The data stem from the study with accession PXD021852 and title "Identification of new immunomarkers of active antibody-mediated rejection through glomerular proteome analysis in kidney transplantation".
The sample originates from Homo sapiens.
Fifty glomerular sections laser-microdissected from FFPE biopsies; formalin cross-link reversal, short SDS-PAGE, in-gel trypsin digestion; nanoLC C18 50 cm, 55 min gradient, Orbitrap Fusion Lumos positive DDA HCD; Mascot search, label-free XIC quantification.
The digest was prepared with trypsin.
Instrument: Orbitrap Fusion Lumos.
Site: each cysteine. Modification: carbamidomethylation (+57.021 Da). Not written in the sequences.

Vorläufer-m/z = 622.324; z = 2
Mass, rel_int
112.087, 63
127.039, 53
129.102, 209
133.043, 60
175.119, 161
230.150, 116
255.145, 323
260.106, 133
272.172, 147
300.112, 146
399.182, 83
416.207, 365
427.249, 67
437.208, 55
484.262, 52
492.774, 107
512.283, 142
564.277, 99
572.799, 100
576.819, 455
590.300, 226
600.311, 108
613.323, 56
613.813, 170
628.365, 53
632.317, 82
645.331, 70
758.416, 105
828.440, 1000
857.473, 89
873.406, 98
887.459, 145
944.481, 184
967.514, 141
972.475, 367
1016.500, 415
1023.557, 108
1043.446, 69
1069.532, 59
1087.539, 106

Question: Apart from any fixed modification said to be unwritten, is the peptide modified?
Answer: No reportable modification.

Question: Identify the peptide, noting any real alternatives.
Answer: VCRPVTCVPR
Estimated confidence: confident, 99%

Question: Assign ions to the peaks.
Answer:
828.440 y7
972.475 b8
416.207 b3
255.145 y2-NH3
944.481 a8
613.813 parent-NH3²⁺
175.119 y1
272.172 y2
967.514 y8-NH3
260.106 b2
492.774 y8²⁺
564.277 y9-NH3²⁺
873.406 b7
399.182 b3-NH3
632.317 y5
112.087 immonium R-NH3
133.043 immonium C(cam)
1069.532 b9
613.323 parent-H2O²⁺
437.208 b7²⁺
484.262 y8-NH3²⁺

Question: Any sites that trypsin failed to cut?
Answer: No missed cleavages.

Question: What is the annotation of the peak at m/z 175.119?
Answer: The m/z 175.119 peak is y1, meaning the last residue (R), charge 1+.

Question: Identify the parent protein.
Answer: Keratin-associated protein 2-1 (KRTAP2-1, Q9BYU5), residues 40 to 49; number of other genes with the same peptide: 2.